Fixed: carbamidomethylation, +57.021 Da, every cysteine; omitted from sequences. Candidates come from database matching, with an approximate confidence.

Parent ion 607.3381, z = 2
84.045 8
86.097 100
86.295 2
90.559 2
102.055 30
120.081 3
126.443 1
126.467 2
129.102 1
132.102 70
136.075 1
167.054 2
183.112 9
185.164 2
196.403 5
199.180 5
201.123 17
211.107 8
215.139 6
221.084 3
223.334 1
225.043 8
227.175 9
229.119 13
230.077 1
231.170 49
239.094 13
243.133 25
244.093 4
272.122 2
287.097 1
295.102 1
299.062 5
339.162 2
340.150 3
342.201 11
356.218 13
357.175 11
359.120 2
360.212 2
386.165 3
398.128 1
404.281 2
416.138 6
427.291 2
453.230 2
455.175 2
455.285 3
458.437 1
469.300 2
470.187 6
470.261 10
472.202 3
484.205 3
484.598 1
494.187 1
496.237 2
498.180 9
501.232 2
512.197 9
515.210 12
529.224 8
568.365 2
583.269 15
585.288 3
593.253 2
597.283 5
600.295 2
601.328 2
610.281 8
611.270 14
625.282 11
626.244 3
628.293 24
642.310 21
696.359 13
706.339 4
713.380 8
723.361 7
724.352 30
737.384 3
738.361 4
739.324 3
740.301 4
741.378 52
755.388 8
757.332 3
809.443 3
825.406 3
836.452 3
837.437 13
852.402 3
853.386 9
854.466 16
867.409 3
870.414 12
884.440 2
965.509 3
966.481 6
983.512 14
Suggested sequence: VGDNELLIEVL
Confidence: 99%
Monoisotopic mass: 1212.6602 Da
Intensity explained: 72%
Backbone bonds with an ion: 8 of 10
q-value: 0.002
Protein: Enoyl reductase (ER) domain-containing protein (SMACR_05628, A0A8S8ZIR0)
Position in protein: 40-50
Cleavage: one end was not made by the enzyme
Peak labels: 86.10 [L/I immonium] | 132.10 [y1] | 741.38 [b7] | 231.17 [y2] | 102.06 [E immonium] | 724.35 [b7-NH3] | 243.13 [EL internal] | 628.29 [b6] | 201.12 [EV-CO internal] | 854.47 [b8] | 983.51 [b9] | 611.27 [b6-NH3] | 837.44 [b8-NH3] | 229.12 [EV internal] | 356.22 [ELL internal] | 515.21 [b5] | 357.18 [NEL internal] | 342.20 [y3-H2O] | 470.26 [NELL internal] | 227.18 [LL internal] | 498.18 [b5-NH3] | 713.38 [a7] | 84.05 [E-H2O immonium] | 610.28 [b6-H2O] | 211.11 [EV-H2O internal] | 723.36 [b7-H2O] | 416.14 [GDNE internal] | 215.14 [EL-CO internal] | 966.48 [b9-NH3] | 199.18 [LL-CO internal] | 244.09 [NE internal] | 836.45 [b8-H2O] | 386.17 [b4] | 455.29 [y4-H2O] | 472.20 [DNEL internal] | 360.21 [y3] | 469.30 [ELLI internal] | 600.30 [a6] | 359.12 [DNE internal] | 272.12 [b3] | 568.37 [y5-H2O] | 287.10 [GDN internal] | 129.10 [a2] | 230.08 [DN internal]

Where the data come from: Sampled organism(s): Sordaria macrospora. The sample: strain: R19027 (wild type); genotype: wild type; genome: PRJNA391581; material: mycelium; time: 7 days; medium: BMM liquid medium; method: trypsin digestion, pH 8. Protein digestion was performed with trypsin.